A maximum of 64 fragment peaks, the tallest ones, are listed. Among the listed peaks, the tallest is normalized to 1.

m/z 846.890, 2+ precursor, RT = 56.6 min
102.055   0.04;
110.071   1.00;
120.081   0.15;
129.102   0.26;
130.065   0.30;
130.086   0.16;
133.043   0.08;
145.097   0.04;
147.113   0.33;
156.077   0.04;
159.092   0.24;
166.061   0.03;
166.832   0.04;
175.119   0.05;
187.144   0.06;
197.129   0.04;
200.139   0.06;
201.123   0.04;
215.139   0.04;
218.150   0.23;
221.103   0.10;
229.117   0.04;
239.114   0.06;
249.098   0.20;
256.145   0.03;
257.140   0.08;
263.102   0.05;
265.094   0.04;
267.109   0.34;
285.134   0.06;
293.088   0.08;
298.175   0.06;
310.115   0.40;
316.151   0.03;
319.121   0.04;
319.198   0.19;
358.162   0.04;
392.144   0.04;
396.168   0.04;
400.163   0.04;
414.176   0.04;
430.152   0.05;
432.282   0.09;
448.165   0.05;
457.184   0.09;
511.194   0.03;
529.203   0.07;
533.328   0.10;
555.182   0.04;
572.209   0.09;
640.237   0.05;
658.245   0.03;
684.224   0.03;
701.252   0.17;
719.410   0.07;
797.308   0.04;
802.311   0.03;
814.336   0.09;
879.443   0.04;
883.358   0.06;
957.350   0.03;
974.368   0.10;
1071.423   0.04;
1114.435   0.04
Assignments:
147.113,y1 +K
218.150,y2 +A
319.198,y3 +T
432.282,y4 +L
533.328,y5 +T
719.410,y6 +W
879.443,y7 +C[+57.0215]
310.115,b2 +[+43.0058]-EH
457.184,b3 +F
572.209,b4 +D
701.252,b5 +E
814.336,b6 +L
974.368,b7 +C[+57.0215]
129.102,y1-H2O
130.086,y1-NH3
200.139,y2-H2O
201.123,y2-NH3
187.144,internal TL-CO
197.129,internal TL-H2O
215.139,internal TL
257.140,internal HF-CO
263.102,internal FD
285.134,internal HF
358.162,internal DEL
392.144,internal FDE
400.163,internal HFD
430.152,internal C[+57.0215]WT-H2O
448.165,internal C[+57.0215]WT
529.203,internal HFDE
102.055,immonium E
110.071,immonium H
120.081,immonium F
133.043,immonium C(cam)
159.092,immonium W
Possible peptides:
#1 [+43.0058]-EHFDELC[+57.0215]WTLTAK	99%
Formula: C75H109N19O24S
Monoisotopic mass: 1691.7614 Da
Intensity explained: 70%
Protein match: Differentially expressed in FDCP 6 homolog (DEF6, Q9H4E7)
Position in protein: 88-100
Observed mass: 1691.765 Da

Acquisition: Sample from Homo sapiens. Conditions of this sample: clinical group: histologically normal; time: adult; material: monocytes; extract: basic reversed-phase peptide fractionation; method: basic reversed-phase fractionation, LTQ Orbitrap Velos; fraction: 09. Digestion of the proteins employed trypsin. MS2 fragmentation method: HCD.